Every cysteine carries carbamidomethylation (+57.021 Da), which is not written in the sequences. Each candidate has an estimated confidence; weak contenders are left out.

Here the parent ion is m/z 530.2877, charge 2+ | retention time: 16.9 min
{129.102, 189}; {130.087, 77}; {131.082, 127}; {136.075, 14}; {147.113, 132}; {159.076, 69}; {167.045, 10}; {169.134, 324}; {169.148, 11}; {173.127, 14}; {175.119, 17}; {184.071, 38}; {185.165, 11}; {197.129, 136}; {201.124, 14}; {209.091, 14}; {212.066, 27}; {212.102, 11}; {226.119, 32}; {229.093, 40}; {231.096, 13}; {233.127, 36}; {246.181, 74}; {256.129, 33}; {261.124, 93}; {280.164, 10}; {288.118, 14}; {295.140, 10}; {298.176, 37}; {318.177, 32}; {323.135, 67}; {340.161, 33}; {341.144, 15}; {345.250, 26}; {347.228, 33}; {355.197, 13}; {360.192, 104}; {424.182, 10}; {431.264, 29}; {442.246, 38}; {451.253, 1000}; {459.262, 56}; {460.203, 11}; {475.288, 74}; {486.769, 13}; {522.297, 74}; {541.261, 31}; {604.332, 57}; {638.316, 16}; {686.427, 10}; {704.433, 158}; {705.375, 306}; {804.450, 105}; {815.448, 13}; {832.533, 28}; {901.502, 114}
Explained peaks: y1 = 147.113; y2 = 246.181; y3 = 347.228; y5 = 475.288; y6 = 604.332; y7 = 705.375; y8 = 804.450; y9 = 901.502; y9^2 = 451.253; y10^2 = 486.769; b2 = 159.076; b3 = 256.129; b4 = 355.197; y1-H2O = 129.102; y1-NH3 = 130.087; y9-H2O^2 = 442.246; a2 = 131.082; int. PV-CO = 169.134; int. VT-CO = 173.127; int. PV = 197.129; int. VT = 201.124; int. TE = 231.096; int. PVT-H2O = 280.164; int. TEG = 288.118; int. PVT = 298.176
Interpretation: SAPVTEGATVK, probability 0.99
PTMs: none
Formula: C45H78N12O17
Error: +0.1 ppm
Matched intensity: 74%
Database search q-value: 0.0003
Protein's organism: Dictyostelium discoideum
Measured neutral mass: 1058.561 Da

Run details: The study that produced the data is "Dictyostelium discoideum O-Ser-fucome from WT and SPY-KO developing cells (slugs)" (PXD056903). This sample is of Dictyostelium discoideum origin. Conditions of this sample: strain: AX3; genotype: wild type; treatment: immunoprecipitation with anti-O-Ser-fucose antibody; extract: anti-FOS immunoprecipitate. The digest was prepared with trypsin. The peptide ions were fragmented by HCD; the mass spectrometer was Q Exactive Plus.